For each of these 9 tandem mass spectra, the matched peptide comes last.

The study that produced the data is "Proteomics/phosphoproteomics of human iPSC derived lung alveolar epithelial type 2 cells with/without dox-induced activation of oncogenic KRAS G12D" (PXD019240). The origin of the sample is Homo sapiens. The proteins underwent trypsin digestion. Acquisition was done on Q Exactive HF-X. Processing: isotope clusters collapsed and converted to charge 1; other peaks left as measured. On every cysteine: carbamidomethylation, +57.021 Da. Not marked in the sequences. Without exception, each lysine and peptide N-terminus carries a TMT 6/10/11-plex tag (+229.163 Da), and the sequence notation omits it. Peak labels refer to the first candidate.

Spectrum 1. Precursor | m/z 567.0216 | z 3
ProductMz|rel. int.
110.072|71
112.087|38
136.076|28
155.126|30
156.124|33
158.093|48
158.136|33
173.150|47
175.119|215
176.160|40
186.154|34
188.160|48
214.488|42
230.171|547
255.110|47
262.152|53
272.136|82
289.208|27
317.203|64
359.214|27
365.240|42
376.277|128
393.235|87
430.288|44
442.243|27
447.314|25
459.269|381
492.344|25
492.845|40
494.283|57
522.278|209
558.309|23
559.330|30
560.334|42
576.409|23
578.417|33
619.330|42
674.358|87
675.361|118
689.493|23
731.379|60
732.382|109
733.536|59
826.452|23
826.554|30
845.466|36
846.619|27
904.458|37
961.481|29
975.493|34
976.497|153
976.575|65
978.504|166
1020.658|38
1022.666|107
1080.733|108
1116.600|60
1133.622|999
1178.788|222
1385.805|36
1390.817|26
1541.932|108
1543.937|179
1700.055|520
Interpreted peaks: 376.28: y1; 733.54: y2; 846.62: y3; 492.34: y4^2; 1080.73: y5; 393.24: b1; 522.28: b2; 619.33: b3; 365.24: a1; 494.28: a2; 110.07: immonium H; 136.08: immonium Y; 230.17: tag ion
Proposed peptide: YEPPHIKK
Confidence in the match: 0.90

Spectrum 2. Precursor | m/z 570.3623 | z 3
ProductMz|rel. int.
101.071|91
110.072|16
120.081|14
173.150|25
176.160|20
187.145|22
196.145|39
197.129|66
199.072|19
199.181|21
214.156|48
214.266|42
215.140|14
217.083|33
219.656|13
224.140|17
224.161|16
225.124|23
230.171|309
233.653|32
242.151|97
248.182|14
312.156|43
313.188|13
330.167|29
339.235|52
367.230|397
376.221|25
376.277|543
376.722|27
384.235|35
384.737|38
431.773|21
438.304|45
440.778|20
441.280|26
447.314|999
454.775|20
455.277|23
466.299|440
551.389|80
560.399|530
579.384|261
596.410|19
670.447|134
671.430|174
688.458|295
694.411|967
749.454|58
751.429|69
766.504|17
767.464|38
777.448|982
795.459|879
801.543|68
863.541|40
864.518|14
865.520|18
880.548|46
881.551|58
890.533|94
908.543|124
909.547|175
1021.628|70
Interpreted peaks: 376.28: y1; 447.31: y2; 224.16: y2^2; 560.40: y3; 688.46: y4; 801.54: y5; 367.23: b1; 466.30: b2; 233.65: b2^2; 579.38: b3; 694.41: b4; 795.46: b5; 908.54: b6; 454.78: b6^2; 1021.63: b7; 670.45: y4-H2O; 671.43: y4-NH3; 777.45: b5-H2O; 890.53: b6-H2O; 339.24: a1; 438.30: a2; 551.39: a3; 767.46: a5; 880.55: a6; 187.15: int. TL-CO; 197.13: int. TL-H2O; 199.07: int. DT-H2O; 214.16: int. IQ-CO; 215.14: int. TL; 217.08: int. DT; 242.15: int. IQ; 312.16: int. LDT-H2O; 313.19: int. QLA; 330.17: int. LDT; 101.07: immonium Q; 110.07: immonium H; 230.17: tag ion; 455.28: b6^2 M+1
Proposed peptide: HVLDTLIQLAK
Confidence in the match: 0.99

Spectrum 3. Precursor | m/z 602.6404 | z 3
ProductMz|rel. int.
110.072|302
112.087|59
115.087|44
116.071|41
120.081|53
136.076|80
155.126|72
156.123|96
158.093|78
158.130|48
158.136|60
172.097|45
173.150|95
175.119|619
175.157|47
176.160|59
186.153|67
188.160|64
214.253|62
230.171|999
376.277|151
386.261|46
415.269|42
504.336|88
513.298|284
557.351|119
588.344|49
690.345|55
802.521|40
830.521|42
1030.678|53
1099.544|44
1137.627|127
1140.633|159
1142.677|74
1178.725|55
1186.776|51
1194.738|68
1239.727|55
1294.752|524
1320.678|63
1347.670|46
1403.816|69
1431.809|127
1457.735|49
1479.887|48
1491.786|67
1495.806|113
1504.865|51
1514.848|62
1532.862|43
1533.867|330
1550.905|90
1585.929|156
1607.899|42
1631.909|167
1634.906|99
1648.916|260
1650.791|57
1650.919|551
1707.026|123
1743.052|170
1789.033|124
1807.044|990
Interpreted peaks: 175.12: y1; 690.35: b4; 1347.67: b10; 158.09: y1-NH3; 1099.54: y9-NH3; 110.07: immonium H; 112.09: immonium R-NH3; 120.08: immonium F; 136.08: immonium Y; 230.17: tag ion
Proposed peptide: MNTNPSRGPYHFR
Confidence in the match: 0.90

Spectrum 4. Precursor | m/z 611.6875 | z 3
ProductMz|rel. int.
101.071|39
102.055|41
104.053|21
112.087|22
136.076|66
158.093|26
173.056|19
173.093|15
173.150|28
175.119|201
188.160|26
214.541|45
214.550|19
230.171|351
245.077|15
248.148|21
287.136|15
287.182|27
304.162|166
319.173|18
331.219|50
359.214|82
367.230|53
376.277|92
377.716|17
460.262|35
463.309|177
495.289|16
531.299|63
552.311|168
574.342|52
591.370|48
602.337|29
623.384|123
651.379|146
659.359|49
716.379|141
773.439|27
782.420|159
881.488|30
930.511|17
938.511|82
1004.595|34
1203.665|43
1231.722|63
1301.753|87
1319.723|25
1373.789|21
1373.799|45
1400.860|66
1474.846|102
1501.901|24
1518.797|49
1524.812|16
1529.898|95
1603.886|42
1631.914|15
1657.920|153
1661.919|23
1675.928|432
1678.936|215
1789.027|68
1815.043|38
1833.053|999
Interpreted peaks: 175.12: y1; 304.16: y2; 1004.60: y6; 1231.72: y9; 1373.80: y11; 1474.85: y12; 359.21: b1; 460.26: b2; 531.30: b3; 602.34: b4; 659.36: b5; 716.38: b6; 930.51: b8; 1400.86: b10; 1529.90: b11; 158.09: y1-NH3; 287.14: y2-NH3; 773.44: y4-NH3; 331.22: a1; 574.34: a4; 1501.90: a11; 1833.05: precursor; 102.06: immonium E; 112.09: immonium R-NH3; 230.17: tag ion
Proposed peptide: ETAAGGLTLKEER
Confidence in the match: 0.99

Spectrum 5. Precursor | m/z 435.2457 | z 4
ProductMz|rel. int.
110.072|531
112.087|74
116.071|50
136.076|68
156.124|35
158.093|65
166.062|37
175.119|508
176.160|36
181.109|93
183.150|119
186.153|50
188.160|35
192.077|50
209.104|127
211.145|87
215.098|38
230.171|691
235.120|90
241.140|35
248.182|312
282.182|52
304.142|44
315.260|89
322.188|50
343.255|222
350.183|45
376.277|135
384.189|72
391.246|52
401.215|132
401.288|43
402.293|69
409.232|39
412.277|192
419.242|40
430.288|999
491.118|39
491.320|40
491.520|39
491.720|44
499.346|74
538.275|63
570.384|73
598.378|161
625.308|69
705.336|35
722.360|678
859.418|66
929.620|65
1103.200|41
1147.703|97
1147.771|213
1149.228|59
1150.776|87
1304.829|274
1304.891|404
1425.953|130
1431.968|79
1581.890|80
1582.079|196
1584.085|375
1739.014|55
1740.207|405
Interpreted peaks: 175.12: y1; 401.22: y3; 538.28: y4; 625.31: y5; 722.36: y6; 859.42: y7; 343.26: b1; 430.29: b2; 598.38: b4; 158.09: y1-NH3; 384.19: y3-NH3; 705.34: y6-NH3; 412.28: b2-H2O; 315.26: a1; 402.29: a2; 499.35: a3; 570.38: a4; 181.11: int. AH-CO; 183.15: int. PL-CO; 209.10: int. AH; 211.15: int. PL; 235.12: int. HP; 282.18: int. APL; 322.19: int. LAH; 419.24: int. PLAH; 110.07: immonium H; 112.09: immonium R-NH3; 230.17: tag ion
Proposed peptide: LSPAPLAHPSHPER
Confidence in the match: 0.99

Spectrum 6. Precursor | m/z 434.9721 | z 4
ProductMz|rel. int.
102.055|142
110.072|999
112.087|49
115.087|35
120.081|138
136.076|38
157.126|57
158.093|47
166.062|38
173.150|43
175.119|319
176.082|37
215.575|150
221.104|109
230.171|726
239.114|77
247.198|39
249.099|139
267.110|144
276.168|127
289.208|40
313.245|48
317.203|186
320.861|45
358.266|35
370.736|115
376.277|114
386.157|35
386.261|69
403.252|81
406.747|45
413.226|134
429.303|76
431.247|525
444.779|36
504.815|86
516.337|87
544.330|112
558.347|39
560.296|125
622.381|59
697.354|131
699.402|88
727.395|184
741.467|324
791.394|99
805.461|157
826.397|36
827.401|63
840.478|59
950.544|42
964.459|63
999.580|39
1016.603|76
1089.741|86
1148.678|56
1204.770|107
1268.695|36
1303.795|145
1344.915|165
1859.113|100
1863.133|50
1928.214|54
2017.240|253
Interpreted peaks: 175.12: y1; 276.17: y2; 413.23: y3; 560.30: y4; 697.35: y5; 826.40: y6; 317.20: b1; 431.25: b2; 544.33: b3; 158.09: y1-NH3; 289.21: a1; 403.25: a2; 516.34: a3; 102.06: immonium E; 110.07: immonium H; 112.09: immonium R-NH3; 120.08: immonium F; 230.17: tag ion
Proposed peptide: SNLTEHEHFHTR
Confidence in the match: 0.99

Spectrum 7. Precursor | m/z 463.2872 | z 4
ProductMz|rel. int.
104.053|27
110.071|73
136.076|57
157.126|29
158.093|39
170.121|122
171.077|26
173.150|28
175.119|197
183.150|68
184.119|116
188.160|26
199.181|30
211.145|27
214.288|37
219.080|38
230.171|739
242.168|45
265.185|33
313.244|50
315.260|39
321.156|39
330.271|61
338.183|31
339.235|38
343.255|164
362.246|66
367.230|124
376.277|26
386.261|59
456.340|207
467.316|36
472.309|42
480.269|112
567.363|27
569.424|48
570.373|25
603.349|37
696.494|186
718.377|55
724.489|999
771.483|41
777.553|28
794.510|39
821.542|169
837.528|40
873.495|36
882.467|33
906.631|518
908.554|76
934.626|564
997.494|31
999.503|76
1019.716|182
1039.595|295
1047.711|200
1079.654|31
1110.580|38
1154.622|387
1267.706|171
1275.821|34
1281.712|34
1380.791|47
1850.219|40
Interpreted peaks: 175.12: y1; 480.27: y4; 837.53: y5; 1079.65: y7; 1281.71: y9; 343.26: b1; 456.34: b2; 569.42: b3; 771.48: b5; 158.09: y1-NH3; 315.26: a1; 110.07: immonium H; 230.17: tag ion
Proposed peptide: LILSDELKPAHR
Confidence in the match: 0.90

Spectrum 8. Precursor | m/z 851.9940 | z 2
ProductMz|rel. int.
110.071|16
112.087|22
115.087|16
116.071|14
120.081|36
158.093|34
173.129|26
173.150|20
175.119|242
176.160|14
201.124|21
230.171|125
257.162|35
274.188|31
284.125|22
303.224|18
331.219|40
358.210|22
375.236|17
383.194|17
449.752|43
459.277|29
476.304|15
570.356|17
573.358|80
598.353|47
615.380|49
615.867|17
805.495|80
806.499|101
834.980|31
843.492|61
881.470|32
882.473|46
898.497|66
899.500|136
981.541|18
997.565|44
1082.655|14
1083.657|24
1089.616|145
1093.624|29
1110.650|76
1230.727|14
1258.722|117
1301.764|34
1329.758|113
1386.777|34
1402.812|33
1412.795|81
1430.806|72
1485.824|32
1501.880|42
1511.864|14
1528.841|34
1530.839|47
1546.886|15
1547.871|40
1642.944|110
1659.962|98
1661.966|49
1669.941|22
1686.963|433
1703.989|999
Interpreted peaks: 175.12: y1; 274.19: y2; 375.24: y3; 805.50: y7; 331.22: b1; 459.28: b2; 615.38: b3; 898.50: b6; 449.75: b6^2; 997.57: b7; 1110.65: b8; 158.09: y1-NH3; 257.16: y2-NH3; 358.21: y3-NH3; 598.35: b3-NH3; 881.47: b6-NH3; 1093.62: b8-NH3; 303.22: a1; 1082.66: a8; 284.13: int. PAD; 383.19: int. PADV; 112.09: immonium R-NH3; 120.08: immonium F; 230.17: tag ion
Proposed peptide: TQRPADVIFATVR
Confidence in the match: 0.99

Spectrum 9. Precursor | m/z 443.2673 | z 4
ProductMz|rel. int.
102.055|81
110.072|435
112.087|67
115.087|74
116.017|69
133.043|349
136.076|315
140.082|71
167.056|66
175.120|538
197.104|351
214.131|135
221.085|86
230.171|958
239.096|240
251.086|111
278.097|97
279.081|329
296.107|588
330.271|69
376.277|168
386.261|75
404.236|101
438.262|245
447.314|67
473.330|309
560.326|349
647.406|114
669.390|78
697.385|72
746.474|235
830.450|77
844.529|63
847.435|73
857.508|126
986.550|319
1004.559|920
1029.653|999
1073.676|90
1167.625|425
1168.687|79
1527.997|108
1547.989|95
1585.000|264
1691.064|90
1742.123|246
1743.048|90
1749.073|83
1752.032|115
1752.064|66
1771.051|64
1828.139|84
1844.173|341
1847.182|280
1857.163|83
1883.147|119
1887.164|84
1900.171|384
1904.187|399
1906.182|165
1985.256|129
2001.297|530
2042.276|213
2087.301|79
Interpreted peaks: 376.28: y1; 473.33: y2; 1073.68: y5; 404.24: b2; 560.33: b4; 697.39: b5; 1168.69: b7; 669.39: a5; 102.06: immonium E; 110.07: immonium H; 230.17: tag ion
Proposed peptide: SSVGHKNEPK
Confidence in the match: 0.90